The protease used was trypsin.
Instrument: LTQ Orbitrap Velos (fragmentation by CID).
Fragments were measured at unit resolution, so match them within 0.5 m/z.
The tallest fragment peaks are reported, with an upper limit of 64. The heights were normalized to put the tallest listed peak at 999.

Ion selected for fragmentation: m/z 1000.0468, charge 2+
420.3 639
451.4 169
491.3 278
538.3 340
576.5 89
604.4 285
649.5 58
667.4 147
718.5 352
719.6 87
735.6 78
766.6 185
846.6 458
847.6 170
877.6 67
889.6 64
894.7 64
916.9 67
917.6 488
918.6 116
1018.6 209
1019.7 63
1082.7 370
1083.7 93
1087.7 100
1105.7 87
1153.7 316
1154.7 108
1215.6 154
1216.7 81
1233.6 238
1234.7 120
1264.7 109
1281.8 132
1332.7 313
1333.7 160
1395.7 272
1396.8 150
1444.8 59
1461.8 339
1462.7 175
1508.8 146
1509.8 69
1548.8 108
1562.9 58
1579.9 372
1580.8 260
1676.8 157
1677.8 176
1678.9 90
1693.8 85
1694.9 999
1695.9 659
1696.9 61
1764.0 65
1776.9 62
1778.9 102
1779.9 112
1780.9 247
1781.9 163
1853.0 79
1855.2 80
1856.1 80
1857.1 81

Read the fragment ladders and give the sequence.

With m/z 1000.0468 and charge 2+, the precursor has a neutral mass of 1998.079 Da.

Here is the y series, read from the C-terminus and starting from water plus a proton (19.018):
y1 451.4: +432.4 = K(+304.21)
y2 538.3: +86.9 = S
y3 667.4: +129.1 = E
y4 766.6: +99.2 = V
y5 894.7: +128.1 = Q
y7 1082.7: +188.0 = a gap that may be G + M, or S + T (this step gives no order)
y8 1153.7: +71.0 = A
y9 1281.8: +128.1 = Q
y10 1395.7: +113.9 = N
y11 1508.8: +113.1 = L/I
y12 1579.9: +71.1 = A
The last y ion falls 419.2 short of MH+, which corresponds to D with the terminal +304.21

b ladder from the N-terminus, baseline proton = 1.007:
b1 420.3: +419.3 = D with the terminal +304.21
b2 491.3: +71.0 = A
b3 604.4: +113.1 = L/I
b4 718.5: +114.1 = N
b5 846.6: +128.1 = Q
b6 917.6: +71.0 = A
b7 1018.6: +101.0 = T
b8 1105.7: +87.1 = S
b9 1233.6: +127.9 = Q
b10 1332.7: +99.1 = V
b11 1461.8: +129.1 = E
b12 1548.8: +87.0 = S
MH+ - H2O - last b ion: 432.3 = K(+304.21)

[+304.2054]-DALNQATSQVESK[+304.2054] matches; calculated mass 1998.084 Da. Telling L from I takes more than these masses.

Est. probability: 99%
Assignments: b1 420.3, b6 917.6, b5 846.6, y12 1579.9, y7 1082.7, b4 718.5, y2 538.3, b11 1461.8, y8 1153.7, b10 1332.7, b3 604.4, b2 491.3, y10 1395.7, y12 iso1 1580.8, b9 1233.6, b7 1018.6, y4 766.6, b11 iso1 1462.7, b5 iso1 847.6, y1 451.4, b10 iso1 1333.7, b9-H2O 1215.6, y10 iso1 1396.8, y3 667.4, y11 1508.8, y9 1281.8, b9 iso1 1234.7, b6 iso1 918.6, y9-NH3 1264.7, y8 iso1 1154.7, b12 1548.8, b8-H2O 1087.7, y7 iso1 1083.7, a3 576.5, b8 1105.7, b4 iso1 719.6, y11 iso1 1509.8, y5-NH3 877.6, a6 889.6, y5 894.7, b7 iso1 1019.7, b11-NH3 1444.8, y12-NH3 1562.9, y3-H2O 649.5